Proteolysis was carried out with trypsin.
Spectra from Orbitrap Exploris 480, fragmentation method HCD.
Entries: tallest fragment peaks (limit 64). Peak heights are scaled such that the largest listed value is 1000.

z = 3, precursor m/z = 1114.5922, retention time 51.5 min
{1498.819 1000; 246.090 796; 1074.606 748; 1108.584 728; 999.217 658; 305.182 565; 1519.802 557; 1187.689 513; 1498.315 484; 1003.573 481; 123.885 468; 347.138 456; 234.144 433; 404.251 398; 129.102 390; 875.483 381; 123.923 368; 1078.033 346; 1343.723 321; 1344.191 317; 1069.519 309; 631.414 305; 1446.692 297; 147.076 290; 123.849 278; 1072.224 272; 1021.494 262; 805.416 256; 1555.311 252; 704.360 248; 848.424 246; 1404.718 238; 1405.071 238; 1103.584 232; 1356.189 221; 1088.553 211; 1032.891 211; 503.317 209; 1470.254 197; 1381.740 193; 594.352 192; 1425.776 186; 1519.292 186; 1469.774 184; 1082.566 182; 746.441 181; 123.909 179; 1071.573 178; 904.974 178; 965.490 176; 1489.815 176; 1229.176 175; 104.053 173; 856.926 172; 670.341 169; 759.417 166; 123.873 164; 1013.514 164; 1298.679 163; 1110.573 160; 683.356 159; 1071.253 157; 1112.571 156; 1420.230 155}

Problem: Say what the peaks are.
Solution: 234.144 -> y2 +SK; 305.182 -> y3 +A; 404.251 -> y4 +V; 503.317 -> y5 +V; 631.414 -> y6 +K; 746.441 -> y7 +D; 875.483 -> y8 +E; 1003.573 -> y9 +K; 1074.606 -> y10 +A; 1187.689 -> y11 +L; 594.352 -> y11++; 759.417 -> y14++ +CNL; 1229.176 -> y23++; 1343.723 -> y25++ +ND; 1498.315 -> y28++ +PVL; 999.217 -> y28+++; 1032.891 -> y29+++ +T; 246.090 -> b2 +MN; 347.138 -> b3 +T; 670.341 -> b12++; 1021.494 -> b19++; 1078.033 -> b20++ +L; 1298.679 -> b24++; 1356.189 -> b25++ +D; 1420.230 -> b26++ +K; 1469.774 -> b27++ +V; 1519.292 -> b28++ +V; 129.102 -> y1-H2O; 1489.815 -> y28-NH3++; 1069.519 -> b20-NH3++; 1108.584 -> p-H2O+++; 104.053 -> imm M; 1498.819 -> y28++ isotope; 1519.802 -> b28++ isotope

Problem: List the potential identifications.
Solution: MNTPVLNDNLRAATEALCNLLAKEDKVVASK, 0.99